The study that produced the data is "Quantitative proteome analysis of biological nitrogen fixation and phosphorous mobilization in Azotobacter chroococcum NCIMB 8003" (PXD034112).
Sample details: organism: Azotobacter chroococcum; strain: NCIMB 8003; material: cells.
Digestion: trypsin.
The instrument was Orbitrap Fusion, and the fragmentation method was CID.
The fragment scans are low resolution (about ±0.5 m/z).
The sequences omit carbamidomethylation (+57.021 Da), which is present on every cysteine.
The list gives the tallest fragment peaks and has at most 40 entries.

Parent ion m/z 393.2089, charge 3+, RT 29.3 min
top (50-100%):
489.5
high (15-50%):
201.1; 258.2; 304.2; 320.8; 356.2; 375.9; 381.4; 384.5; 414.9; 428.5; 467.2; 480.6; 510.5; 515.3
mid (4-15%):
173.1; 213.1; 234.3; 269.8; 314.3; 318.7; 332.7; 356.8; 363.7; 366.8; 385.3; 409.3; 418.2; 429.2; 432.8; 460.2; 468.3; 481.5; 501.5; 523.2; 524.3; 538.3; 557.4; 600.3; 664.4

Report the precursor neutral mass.
The m/z less the proton mass (1.00728), all multiplied by 3, is 1176.605 Da.

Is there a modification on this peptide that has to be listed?
No reportable modification.

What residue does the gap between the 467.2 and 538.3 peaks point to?
That is a gap of 71.1, so it matches alanine (A) (residue mass 71.0).

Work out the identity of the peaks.
y3(2+) (234.3), y4(2+) (269.8), y2 (304.2), b6(2+) (320.8), b7(2+) (356.2), y6(2+) (375.9), y3 (467.2), y3 isotope (468.3), y8(2+) (510.5), y4 (538.3)

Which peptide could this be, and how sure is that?
SARIPDAYER
Confidence: 0.99

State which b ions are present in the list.
b6 and b7.

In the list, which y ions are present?
y2, y3, y4, y6 and y8.

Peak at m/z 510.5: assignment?
The ion y8(2+) accounts for m/z 510.5: the last 8 residues (RIPDAYER), charge 2+.

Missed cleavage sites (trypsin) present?
1 found, after R3.